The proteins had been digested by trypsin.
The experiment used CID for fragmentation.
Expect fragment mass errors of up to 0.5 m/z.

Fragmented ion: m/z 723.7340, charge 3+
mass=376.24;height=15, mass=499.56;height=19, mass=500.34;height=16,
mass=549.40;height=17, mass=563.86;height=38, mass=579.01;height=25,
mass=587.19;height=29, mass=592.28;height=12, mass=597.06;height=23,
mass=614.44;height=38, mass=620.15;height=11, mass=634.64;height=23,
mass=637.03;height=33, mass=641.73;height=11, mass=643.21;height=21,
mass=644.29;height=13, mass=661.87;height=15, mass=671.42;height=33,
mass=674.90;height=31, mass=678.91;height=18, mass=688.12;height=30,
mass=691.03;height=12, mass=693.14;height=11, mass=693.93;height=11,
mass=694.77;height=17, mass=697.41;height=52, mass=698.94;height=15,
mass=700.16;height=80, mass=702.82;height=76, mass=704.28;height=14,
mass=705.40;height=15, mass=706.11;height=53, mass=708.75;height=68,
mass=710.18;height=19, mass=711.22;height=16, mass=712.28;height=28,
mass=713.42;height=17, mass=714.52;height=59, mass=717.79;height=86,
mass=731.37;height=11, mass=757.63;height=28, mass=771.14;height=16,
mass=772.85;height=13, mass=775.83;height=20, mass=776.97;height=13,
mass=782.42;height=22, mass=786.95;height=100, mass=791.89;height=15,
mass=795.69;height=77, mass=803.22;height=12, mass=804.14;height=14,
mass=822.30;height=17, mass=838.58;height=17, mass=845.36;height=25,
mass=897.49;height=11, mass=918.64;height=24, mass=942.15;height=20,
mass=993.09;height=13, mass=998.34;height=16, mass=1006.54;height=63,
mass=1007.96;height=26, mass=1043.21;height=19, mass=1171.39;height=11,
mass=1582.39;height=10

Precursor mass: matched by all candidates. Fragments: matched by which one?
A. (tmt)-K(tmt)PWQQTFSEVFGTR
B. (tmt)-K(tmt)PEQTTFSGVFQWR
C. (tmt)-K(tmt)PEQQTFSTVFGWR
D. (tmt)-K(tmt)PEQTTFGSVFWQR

A
Tally of matched b and y ions: 17 for A, 8 for B, 9 for C and 9 for D.

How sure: confident
Ion assignments: y13 2+ = 791.89; b5 2+ = 563.86; b6 2+ = 614.44; b7 2+ = 688.12; b8 2+ = 731.37; b10 2+ = 845.36; b13 2+ = 998.34; b7-H2O 2+ = 678.91; b9-H2O 2+ = 786.95; b9 2+ or y7 = 795.69; prec-H2O 3+ = 717.79